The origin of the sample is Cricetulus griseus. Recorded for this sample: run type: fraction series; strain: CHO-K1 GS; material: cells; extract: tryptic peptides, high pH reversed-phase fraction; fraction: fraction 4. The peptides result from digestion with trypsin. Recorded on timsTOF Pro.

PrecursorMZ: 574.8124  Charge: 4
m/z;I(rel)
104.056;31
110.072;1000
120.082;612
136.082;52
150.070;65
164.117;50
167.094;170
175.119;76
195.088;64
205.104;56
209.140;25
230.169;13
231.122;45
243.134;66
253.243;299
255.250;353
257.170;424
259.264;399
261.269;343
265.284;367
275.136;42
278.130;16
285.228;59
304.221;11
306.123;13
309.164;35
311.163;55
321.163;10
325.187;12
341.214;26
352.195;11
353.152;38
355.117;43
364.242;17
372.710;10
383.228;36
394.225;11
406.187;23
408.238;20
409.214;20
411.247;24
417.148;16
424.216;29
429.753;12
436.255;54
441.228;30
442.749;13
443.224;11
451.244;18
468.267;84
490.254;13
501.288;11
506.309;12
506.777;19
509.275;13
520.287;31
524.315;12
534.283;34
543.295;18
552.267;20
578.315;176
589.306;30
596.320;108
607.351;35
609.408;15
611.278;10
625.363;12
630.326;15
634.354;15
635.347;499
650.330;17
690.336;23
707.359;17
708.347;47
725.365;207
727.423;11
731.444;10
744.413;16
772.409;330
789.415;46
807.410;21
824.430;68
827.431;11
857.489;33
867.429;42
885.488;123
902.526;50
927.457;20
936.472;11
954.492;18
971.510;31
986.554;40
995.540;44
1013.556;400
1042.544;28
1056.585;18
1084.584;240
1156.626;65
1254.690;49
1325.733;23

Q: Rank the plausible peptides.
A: (tmtpro)-MAQHLQAAVAFVEQGHVR - 99%

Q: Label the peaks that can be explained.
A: y1 at 175.119; y3 at 411.247; y4 at 468.267; y5 at 596.320; y6 at 725.365; y7 at 824.430; y8 at 971.510; y9 at 1042.544; b1 at 436.255; b3 at 635.347; b4 at 772.409; b5 at 885.488; b6 at 1013.556; b7 at 1084.584; b8²⁺ at 578.315; b9 at 1254.690; b10 at 1325.733; y3-NH3 at 394.225; y4-NH3 at 451.244; y6-H2O at 707.359; y6-NH3 at 708.347; y7-NH3 at 807.410; y8-NH3 at 954.492; b6-H2O at 995.540; b7-NH3²⁺ at 534.283; a3 at 607.351; a4 at 744.413; GH-CO internal at 167.094; GH internal at 195.088; imm. H at 110.072; imm. F at 120.082

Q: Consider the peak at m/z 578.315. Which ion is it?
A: The ion observed at m/z 578.315 is b8²⁺. It represents the first 8 residues (MAQHLQAA), charge 2+.